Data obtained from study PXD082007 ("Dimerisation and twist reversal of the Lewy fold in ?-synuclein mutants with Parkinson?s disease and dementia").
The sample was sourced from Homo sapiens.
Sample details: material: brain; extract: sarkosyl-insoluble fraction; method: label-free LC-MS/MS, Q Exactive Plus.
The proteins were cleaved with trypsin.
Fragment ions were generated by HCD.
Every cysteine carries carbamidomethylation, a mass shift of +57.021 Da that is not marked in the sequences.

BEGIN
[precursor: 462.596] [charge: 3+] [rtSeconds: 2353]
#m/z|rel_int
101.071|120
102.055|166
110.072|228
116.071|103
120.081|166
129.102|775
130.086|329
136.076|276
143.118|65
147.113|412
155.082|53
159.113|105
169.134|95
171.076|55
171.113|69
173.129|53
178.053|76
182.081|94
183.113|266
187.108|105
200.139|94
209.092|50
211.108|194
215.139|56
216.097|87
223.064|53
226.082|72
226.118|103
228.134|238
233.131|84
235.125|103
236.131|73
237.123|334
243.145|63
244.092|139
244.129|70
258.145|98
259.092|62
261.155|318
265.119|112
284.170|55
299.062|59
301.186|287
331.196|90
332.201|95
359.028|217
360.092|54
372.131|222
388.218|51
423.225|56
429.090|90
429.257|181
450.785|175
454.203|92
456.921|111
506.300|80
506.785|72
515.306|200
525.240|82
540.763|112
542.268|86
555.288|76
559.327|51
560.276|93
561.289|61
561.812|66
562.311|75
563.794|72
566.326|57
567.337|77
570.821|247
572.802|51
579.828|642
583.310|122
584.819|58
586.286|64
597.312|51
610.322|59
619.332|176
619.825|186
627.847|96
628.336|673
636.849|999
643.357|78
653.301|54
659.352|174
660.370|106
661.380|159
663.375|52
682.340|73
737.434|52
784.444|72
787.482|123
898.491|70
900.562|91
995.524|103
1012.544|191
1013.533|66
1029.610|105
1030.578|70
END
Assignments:
102.055 immonium E
129.102 y1-H2O
130.086 y1-NH3
147.113 y1
200.139 a2
211.108 b2-NH3
228.134 b2
243.145 y2-H2O
244.129 y2-NH3
261.155 y2
450.785 y7^2
456.921 precursor-NH3^3
506.300 y8-H2O^2
515.306 y8^2
570.821 y9-H2O^2
579.828 y9^2
627.847 y10-H2O^2
628.336 y10-NH3^2
636.849 y10^2
787.482 y6
900.562 y7
1029.610 y8
Candidates, best first:
  LNEEIERLKNK | 0.99
Mods: none; Formula: C59H104N18O20; Calculated mass: 1384.7674 Da; Intensity explained: 44%; Cleavages seen: 7 of 10; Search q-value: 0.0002; Protein match: Serine/threonine-protein kinase MRCK beta (CDC42BPB, Q9Y5S2); Residues whose order the peaks leave open: E6-K9